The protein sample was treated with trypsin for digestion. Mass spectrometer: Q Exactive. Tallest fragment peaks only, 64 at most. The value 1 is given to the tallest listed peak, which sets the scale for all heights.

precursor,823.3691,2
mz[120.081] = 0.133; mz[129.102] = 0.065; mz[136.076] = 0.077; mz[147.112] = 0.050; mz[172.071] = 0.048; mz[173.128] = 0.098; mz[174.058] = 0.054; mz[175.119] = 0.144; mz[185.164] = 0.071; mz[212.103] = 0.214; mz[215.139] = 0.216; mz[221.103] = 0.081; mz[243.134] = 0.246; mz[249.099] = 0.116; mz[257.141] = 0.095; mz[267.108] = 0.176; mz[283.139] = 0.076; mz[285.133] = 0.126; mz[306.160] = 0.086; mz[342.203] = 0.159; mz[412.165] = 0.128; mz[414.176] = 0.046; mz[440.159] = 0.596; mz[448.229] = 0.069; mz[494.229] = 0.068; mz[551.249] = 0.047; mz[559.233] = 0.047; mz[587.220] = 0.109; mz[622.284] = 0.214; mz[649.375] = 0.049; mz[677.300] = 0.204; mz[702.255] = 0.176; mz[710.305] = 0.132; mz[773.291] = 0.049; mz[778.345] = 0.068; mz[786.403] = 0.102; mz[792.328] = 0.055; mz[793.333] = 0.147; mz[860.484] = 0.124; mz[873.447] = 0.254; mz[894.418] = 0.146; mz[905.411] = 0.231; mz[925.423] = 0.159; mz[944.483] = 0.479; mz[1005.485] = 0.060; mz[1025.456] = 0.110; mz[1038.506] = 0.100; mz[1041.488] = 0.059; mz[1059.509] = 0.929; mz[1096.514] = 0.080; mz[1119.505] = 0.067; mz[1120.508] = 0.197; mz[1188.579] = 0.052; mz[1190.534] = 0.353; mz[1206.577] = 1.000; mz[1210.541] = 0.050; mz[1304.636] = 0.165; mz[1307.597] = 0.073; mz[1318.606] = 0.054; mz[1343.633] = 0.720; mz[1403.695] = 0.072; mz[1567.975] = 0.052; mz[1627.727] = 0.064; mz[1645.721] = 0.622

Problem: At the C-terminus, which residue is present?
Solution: That is arginine (R).

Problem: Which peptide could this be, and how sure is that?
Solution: (+42.01)-MEHFDASLSTYFR [almost certain]

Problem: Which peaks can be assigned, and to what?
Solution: {"y10": 1206.58, "y9": 1059.51, "y11": 1343.63, "prec": 1645.72, "b3": 440.16, "y8": 944.48, "y7": 873.45, "int. EH": 267.11, "b5": 702.26, "y1": 175.12, "Imm-F": 120.08, "a3": 412.17, "int. HF": 285.13, "int. EH-H2O": 249.10, "int. HF-CO": 257.14, "Imm-Y": 136.08, "b1": 174.06, "b6": 773.29, "int. EHF": 414.18}

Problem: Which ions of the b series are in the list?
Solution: b1, b3, b5 and b6.

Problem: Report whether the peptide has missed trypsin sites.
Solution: Zero missed sites.